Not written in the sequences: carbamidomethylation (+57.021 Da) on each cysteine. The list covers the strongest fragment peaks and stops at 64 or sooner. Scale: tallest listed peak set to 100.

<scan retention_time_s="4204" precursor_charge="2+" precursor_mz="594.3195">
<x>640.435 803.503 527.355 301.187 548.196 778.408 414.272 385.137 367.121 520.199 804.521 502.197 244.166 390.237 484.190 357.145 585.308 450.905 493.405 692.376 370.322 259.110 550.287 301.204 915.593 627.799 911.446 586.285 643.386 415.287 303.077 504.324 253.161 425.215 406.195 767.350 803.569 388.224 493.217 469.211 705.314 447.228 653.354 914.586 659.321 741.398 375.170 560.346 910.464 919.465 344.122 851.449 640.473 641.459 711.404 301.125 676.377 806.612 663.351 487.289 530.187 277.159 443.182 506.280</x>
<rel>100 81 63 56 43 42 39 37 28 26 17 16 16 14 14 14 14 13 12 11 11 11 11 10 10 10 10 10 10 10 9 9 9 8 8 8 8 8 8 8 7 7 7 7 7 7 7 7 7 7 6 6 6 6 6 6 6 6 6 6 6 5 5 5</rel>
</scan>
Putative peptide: [-17.0265]-QGSEYLIIGPK
Confidence: 0.99
Next best: none in contention
PTMs: cyclisation to pyroglutamate on the N-terminus
Formula: C55H86N12O17
Calculated mass: 1186.6234 Da
Explained intensity: 51%
Bonds covered: 6 of 10
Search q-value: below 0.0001
Assigned peaks:
244.166 y2+
301.187 y3+
367.121 b4-H2O+
385.137 b4+
390.237 internal YLI
406.195 internal EYL
414.272 y4+
527.355 y5+
530.187 b5-H2O+
548.196 b5+
585.308 p-H2O++
640.435 y6+
803.503 y7+

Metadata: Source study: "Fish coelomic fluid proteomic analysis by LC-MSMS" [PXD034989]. The enzyme used for digestion was trypsin. Acquisition was done on timsTOF Pro.